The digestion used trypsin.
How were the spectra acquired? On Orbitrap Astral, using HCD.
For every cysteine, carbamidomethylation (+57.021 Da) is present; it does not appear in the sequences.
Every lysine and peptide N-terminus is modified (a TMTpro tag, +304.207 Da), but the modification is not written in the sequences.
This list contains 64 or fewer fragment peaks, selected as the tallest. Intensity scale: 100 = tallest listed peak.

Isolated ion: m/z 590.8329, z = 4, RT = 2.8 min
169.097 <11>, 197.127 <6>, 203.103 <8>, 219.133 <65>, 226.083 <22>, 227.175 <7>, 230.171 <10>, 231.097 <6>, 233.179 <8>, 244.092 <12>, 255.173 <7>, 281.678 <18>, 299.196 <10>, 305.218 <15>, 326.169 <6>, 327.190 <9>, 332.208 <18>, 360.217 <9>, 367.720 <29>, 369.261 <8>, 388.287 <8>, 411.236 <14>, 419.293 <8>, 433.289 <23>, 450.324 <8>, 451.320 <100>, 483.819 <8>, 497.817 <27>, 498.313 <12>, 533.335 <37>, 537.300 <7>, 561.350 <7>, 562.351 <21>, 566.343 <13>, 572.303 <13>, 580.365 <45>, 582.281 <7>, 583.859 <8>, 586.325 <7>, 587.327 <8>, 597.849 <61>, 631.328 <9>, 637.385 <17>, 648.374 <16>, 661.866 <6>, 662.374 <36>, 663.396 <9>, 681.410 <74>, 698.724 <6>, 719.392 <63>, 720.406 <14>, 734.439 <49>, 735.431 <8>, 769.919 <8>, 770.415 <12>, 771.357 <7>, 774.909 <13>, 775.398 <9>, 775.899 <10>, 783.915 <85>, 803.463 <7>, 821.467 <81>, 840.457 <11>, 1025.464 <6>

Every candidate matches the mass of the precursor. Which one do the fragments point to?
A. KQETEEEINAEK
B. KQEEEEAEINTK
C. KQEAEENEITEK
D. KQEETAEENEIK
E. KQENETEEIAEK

C - KQEAEENEITEK. Match counts for b and y ions: 5 for A, 4 for B, 12 for C, 5 for D and 5 for E.

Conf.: near certain
Assigned peaks:
- 451.320: y1
- 783.915: b8^2+
- 681.410: y3
- 719.392: b7^2+
- 597.849: b5^2+
- 580.365: y2
- 533.335: b4^2+
- 662.374: b6^2+
- 497.817: b3^2+
- 433.289: b2^2+
- 226.083: int(EN-H2O)
- 562.351: y2-H2O
- 281.678: y2-H2O^2+
- 332.208: y3-H2O^2+
- 774.909: b8-H2O^2+
- 244.092: int(EN)
- 840.457: b9^2+
- 775.899: b8-NH3^2+ isotope
- 775.398: b8-NH3^2+
- 663.396: y3-H2O
- 203.103: int(TE-CO)
- 369.261: b1^2+
- 586.325: prec-H2O^4+
- 231.097: int(TE)